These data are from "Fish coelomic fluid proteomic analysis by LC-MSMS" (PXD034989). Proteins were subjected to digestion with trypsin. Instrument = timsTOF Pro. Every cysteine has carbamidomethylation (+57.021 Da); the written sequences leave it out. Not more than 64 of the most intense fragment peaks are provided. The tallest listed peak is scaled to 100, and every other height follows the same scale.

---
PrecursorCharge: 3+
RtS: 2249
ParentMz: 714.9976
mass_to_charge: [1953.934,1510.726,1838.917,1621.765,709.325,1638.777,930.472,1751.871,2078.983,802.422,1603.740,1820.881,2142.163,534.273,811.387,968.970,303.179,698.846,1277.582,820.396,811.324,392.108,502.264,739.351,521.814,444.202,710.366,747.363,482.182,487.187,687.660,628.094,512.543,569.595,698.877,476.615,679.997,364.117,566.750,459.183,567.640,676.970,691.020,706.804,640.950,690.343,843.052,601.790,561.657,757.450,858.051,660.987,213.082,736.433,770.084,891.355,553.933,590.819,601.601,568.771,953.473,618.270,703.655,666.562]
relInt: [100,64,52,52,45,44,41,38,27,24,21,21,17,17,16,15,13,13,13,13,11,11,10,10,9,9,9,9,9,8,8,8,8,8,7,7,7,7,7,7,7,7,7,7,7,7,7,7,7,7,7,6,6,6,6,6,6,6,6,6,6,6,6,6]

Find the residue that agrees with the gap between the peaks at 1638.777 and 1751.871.
Peak-to-peak difference 113.094; matches leucine or isoleucine (L/I), residue mass 113.084.

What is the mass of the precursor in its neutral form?
Neutral mass: 2141.971 Da; formula: (m/z − 1.00728) × 3.

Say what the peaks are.
1953.93 y18; 1510.73 y14; 1838.92 y17; 1621.77 y15-17; 709.33 precursor-17^3; 1638.78 y15; 930.47 y9; 1751.87 y16; 802.42 y8; 1820.88 y17-18; 534.27 y10^2; 811.39 y15-17^2; 968.97 y18-17^2; 303.18 y3; 698.85 y13^2; 392.11 b3; 502.26 y5; 747.36 y14-17^2; 487.19 b4-18; 364.12 a3; 459.18 QNSE internal; 690.34 y13-17^2; 590.82 y11^2

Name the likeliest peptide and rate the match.
[Acetyl]-M[Oxidation]DSLQNSELHQSNVAQAGR
Confidence: 0.99

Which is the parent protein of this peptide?
asparaginase (lpp60, A0A1S3SNY5, Salmo salar), residues 1 to 19.

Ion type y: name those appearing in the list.
y3, y5, y8, y9, y10, y11, y13, y14, y15, y16, y17 and y18.